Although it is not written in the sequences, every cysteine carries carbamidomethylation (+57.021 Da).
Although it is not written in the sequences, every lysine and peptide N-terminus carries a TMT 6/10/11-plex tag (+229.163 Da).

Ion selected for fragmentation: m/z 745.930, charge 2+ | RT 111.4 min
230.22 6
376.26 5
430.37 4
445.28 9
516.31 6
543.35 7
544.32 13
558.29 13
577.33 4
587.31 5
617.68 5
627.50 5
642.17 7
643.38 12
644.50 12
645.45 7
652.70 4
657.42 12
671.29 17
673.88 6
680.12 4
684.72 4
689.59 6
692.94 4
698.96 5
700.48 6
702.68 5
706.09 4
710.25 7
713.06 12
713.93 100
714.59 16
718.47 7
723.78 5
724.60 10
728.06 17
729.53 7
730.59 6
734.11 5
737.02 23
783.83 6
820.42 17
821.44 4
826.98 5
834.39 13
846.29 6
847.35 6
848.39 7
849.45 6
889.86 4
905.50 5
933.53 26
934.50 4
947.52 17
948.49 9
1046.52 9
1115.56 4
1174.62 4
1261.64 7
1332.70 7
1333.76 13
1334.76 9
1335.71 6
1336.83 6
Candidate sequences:
1. SQVLYLPAQSR | confident, 99%
Mods: only the fixed ones
Calculated mass: 1489.8456 Da
Matched intensity: 33%
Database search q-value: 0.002
Source protein: Cell division cycle 5-like protein (Cdc5l, Q6A068)
Protein's organism: Mus musculus
Observed mass: 1489.845 Da
Order not shown by the fragments: P7-R11
Peak labels:
445.28,b2
516.31,a3
544.32,b3
558.29,y5
657.42,b4
671.29,y6
737.02,prec-H2O(2+)
820.42,b5
821.44,b5 isotope
834.39,y7
905.50,a6
933.53,b6
934.50,b6 isotope
947.52,y8
948.49,y8 isotope
1046.52,y9
1174.62,y10

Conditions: Species sampled: Mus musculus. Proteolytic enzyme: trypsin. The peptide ions were fragmented by CID; the mass spectrometer was Orbitrap Fusion Lumos. Fragment tolerance: 0.5 m/z.